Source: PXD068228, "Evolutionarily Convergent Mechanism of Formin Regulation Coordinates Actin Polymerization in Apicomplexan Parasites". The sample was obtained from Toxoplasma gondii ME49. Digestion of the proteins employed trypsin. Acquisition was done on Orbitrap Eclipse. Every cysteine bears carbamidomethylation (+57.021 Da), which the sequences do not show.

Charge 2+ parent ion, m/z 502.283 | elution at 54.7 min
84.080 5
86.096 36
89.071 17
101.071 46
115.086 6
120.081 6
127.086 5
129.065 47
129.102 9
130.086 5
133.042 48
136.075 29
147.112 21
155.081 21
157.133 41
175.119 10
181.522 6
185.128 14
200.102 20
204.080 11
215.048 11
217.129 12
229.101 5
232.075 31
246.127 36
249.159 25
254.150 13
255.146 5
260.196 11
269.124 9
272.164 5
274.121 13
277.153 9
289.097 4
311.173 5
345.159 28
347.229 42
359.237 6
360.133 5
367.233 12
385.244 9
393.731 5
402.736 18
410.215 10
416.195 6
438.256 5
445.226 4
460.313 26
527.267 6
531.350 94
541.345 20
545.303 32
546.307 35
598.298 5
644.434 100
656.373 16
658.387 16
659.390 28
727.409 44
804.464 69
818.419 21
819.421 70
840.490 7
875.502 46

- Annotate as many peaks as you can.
  y6 at 644.43 | y5 at 531.35 | y7 at 804.46 | imm C(cam) at 133.04 | b2 at 129.07 | a2 at 101.07 | y8 at 875.50 | y3 at 347.23 | internal-IA-CO at 157.13 | internal-CI-CO at 246.13 | imm L/I at 86.10 | internal-AC at 232.08 | internal-ACI at 345.16 | y4 at 460.31 | y1 at 147.11 | b3 at 200.10 | y7²⁺ at 402.74 | internal-IA at 185.13 | internal-CI at 274.12 | internal-AC-CO at 204.08 | y2 at 260.20 | internal-IALS at 385.24 | y1-H2O at 129.10 | internal-AACI at 416.20 | y1-NH3 at 130.09 | y7-H2O²⁺ at 393.73 | b4 at 360.13 | imm K-NH3 at 84.08 | y8²⁺ at 438.26

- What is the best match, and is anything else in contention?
  GAACIALSLK
Probability correct: 0.99
Probable co-eluting peptide: YLADGIVPR [z=2] - y1 at 175.12 | b2 at 277.15 | y5 at 541.35 | y6 at 656.37 | y7 at 727.41 | y8 at 840.49